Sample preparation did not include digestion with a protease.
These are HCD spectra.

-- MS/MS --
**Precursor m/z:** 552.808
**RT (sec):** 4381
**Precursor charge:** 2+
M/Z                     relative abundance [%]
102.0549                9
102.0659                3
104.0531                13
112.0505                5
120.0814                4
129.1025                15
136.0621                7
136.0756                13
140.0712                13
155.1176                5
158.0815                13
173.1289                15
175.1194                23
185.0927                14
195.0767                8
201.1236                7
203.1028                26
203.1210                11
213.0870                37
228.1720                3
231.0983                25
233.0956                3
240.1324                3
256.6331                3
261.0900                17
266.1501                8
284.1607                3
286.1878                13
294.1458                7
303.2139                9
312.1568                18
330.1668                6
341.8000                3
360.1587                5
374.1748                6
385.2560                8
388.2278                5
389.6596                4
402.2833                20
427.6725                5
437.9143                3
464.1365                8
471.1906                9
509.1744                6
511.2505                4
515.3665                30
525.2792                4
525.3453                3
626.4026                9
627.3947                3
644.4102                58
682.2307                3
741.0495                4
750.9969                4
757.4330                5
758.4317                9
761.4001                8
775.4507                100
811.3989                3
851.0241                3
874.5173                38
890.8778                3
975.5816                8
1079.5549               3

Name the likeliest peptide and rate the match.
ETVMEIVKR
Certainty: 0.99

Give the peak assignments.
775.45: y6
644.41: y5
874.52: y7
213.09: b2-18
515.37: y4
203.10: a2
231.10: b2
175.12: y1
402.28: y3
312.16: b3-18
261.09: int. ME
173.13: int. TV-28
104.05: imm M
286.19: y2-17
102.05: a1
303.21: y2
758.43: y6-17
626.40: y5-18
385.26: y3-17
201.12: int. TV
330.17: b3
374.17: int. MEI
360.16: int. VME
388.23: y6^2
757.43: y6-18
228.17: int. VK
233.10: int. ME-28

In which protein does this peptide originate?
F-box/LRR-repeat protein 17 (FBXL17, Q9UF56), residues 556 to 564.

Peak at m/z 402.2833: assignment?
For m/z 402.2833, the assignment is y3: the last 3 residues (VKR), charge 1+.

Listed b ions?
b2 and b3.